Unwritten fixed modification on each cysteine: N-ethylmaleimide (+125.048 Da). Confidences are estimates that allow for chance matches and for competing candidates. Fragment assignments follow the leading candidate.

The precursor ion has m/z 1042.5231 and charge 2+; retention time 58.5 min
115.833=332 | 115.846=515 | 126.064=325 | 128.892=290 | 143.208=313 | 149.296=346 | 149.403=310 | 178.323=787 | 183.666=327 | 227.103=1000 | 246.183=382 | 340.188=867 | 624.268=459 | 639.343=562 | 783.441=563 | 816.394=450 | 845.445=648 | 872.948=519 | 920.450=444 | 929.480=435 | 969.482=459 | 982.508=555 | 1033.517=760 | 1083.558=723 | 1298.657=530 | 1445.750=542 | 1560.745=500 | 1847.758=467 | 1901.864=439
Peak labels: 246.183: y2 | 845.445: y9 | 982.508: y10 | 1083.558: y11 | 1298.657: y13 | 1560.745: y15 | 816.394: y16^2 | 872.948: y17^2 | 929.480: y18^2 | 227.103: b2 | 340.188: b3 | 639.343: b6 | 969.482: b19^2 | 1033.517: prec-18^2
Rank 1: PEILADFSQTHGGTNQAAVK
Probability correct: 0.99
Theoretical neutral mass: 2083.0334 Da | Precursor error: -0.9 ppm | Bonds covered: 11 of 19 | Neutral mass: 2083.032 Da | Order taken from the database: P1-E2, S8-Q9, G12-A18

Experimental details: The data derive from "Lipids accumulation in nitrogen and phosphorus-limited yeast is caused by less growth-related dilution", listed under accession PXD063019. The study covers Yarrowia lipolytica and Rhodotorula toruloides. The sample: strain: IFO0880; material: cells; method: label-free data-dependent acquisition, Orbitrap Fusion Lumos. Proteins were proteolysed with trypsin. These are HCD spectra.